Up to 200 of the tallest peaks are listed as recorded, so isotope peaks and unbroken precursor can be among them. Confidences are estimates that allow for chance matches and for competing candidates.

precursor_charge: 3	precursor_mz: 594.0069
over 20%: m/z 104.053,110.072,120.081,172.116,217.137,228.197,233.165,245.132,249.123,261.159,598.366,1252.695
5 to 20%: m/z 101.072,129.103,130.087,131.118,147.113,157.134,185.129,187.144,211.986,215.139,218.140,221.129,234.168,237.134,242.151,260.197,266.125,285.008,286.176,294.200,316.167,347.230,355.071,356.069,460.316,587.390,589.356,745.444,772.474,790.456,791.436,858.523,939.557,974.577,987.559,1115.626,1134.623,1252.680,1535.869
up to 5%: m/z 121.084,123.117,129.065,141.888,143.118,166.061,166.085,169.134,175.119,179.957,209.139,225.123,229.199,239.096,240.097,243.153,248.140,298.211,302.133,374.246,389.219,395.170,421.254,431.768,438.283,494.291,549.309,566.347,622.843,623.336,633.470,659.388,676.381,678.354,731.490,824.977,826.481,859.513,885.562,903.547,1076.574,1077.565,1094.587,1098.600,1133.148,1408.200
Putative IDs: {"MLALVHQELGVELSLK": "99%"}
Modifications: none
Chemical formula: C80H138N20O23S
Calculated mass: 1778.9964 Da
Precursor mass error: +1.4 ppm
Intensity explained: 40%
Bond coverage: 14 of 15
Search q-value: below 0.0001
Protein match: Surfactin synthase subunit 1 (srfAA, P27206)
Location: 2051-2066
Organism: Bacillus subtilis
Order not fixed by the main ion series: G10-V11
Annotation: y1 (147.113), y2 (260.197), y3 (347.230), y4 (460.316), y5 (589.356), y7 (745.444), y8 (858.523), y9 (987.559), y9++ (494.291), y10 (1115.626), y11 (1252.695), y12++ (676.381), y14 (1535.869), y15++ (824.977), b2 (245.132), b3 (316.167), y1-H2O (129.103), y1-NH3 (130.087), y5-H2O++ (286.176), y8-NH3++ (421.254), y10-NH3 (1098.600), y10-H2O++ (549.309), a2 (217.137), internal-LAL (298.211), internal-HQE (395.170), Imm-Q (101.072), Imm-M (104.053), Imm-H (110.072), a2 isotope (218.140)

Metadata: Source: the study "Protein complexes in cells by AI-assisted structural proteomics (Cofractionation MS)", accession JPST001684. Derived from Bacillus subtilis subsp. subtilis str. 168. Conditions of this sample: strain: 168. Digested with trypsin. Measurements were performed with Q Exactive as the instrument.